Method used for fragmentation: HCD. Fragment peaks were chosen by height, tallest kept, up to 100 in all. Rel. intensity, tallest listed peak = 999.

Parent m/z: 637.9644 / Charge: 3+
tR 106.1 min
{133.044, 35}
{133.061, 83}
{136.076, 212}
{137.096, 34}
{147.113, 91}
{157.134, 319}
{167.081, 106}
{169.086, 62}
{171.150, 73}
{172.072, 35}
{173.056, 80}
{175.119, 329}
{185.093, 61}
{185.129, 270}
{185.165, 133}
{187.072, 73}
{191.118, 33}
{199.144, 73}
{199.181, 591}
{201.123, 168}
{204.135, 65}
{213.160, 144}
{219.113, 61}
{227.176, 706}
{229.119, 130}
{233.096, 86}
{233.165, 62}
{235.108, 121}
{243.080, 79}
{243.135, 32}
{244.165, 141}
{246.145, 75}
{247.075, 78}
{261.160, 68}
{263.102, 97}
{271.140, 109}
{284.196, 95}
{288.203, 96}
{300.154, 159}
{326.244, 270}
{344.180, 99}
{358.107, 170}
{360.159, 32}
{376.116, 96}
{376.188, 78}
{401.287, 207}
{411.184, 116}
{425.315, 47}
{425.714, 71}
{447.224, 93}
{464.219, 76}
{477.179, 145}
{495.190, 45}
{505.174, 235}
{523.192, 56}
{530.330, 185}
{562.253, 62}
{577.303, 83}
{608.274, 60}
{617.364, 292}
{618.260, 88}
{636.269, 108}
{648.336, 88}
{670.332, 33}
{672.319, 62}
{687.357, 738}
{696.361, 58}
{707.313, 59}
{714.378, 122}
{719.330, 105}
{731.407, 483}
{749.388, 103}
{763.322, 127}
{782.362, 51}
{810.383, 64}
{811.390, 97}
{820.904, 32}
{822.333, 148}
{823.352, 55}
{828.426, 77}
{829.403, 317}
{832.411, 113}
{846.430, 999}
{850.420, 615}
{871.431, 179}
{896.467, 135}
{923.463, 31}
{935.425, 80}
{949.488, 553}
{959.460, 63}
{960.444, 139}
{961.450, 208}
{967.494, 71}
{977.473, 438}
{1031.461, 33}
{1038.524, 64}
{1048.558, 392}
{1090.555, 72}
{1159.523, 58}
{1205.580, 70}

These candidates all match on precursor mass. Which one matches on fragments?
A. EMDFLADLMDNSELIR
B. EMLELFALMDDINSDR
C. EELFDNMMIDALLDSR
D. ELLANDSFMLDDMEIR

Result: A, EMDFLADLMDNSELIR.

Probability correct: 99%
Ions assigned: 175.119: y1, 233.096: a2, 243.080: b2-H2O, 288.203: y2, 300.154: internal LAD, 358.107: b3-H2O, 360.159: internal DLM, 376.116: b3, 376.188: internal DFL, 401.287: y3, 447.224: internal DFLA, 495.190: a4, 505.174: b4-H2O, 523.192: b4, 530.330: y4, 608.274: a5, 617.364: y5, 618.260: b5-H2O, 636.269: b5, 707.313: b6, 714.378: y6-NH3, 731.407: y6, 822.333: b7, 828.426: y7-H2O, 829.403: y7-NH3, 846.430: y7, 935.425: b8, 959.460: y8-H2O, 960.444: y8-NH3, 977.473: y8, 1090.555: y9, 1205.580: y10